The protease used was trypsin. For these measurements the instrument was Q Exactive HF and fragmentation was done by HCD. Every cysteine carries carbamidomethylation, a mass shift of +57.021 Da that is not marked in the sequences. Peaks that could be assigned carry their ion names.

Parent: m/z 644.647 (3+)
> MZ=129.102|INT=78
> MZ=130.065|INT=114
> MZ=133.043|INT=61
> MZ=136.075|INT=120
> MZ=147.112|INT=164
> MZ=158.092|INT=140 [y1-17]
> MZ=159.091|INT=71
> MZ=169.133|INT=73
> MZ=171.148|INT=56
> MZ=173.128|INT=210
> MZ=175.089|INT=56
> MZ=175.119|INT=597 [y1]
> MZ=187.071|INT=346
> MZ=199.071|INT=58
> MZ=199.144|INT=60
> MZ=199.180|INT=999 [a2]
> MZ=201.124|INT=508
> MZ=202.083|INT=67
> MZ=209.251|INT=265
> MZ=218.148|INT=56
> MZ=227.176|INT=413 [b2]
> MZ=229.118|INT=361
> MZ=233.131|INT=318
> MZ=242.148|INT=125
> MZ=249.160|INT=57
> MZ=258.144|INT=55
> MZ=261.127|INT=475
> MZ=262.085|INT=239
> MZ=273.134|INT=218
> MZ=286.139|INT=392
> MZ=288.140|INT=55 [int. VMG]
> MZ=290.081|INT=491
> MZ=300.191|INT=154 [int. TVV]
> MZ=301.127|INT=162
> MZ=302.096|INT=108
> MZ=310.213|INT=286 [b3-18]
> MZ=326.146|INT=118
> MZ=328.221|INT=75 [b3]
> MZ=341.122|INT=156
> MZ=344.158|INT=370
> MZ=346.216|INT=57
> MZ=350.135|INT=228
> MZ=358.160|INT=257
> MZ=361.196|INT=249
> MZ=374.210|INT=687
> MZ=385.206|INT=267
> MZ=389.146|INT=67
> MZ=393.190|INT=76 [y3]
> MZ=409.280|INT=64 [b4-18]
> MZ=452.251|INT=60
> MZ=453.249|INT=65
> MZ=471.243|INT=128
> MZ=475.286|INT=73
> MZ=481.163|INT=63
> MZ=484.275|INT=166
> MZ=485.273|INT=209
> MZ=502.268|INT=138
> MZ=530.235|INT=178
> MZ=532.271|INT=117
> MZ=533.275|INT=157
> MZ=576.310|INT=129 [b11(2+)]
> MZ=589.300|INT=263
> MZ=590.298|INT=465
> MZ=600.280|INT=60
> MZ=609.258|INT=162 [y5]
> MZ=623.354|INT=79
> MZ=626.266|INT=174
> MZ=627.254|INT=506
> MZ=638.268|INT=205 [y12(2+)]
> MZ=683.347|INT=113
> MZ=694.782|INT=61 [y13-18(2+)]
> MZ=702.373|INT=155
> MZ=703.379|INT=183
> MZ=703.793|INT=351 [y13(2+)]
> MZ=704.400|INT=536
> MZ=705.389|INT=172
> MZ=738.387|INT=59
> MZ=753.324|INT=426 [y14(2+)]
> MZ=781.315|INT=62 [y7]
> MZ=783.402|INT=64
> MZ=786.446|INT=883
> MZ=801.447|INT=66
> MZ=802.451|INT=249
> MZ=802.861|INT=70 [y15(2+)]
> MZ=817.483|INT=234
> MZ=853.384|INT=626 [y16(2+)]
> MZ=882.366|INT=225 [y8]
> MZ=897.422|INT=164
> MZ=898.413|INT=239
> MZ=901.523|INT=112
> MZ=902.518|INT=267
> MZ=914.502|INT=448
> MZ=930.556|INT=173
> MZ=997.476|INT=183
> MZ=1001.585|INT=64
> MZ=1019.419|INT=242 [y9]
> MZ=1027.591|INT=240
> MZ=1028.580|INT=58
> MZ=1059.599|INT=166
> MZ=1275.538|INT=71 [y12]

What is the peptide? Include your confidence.
IITVVMGAQHTGDTDMSR - 0.99
Likely interfering peptide: VEELITQSIQK, charge 2, m/z 644.36; its peaks: y1 147.11, b2 229.12, b3 358.16, b4 471.24, y4 475.29, y8 930.56, y9 1059.60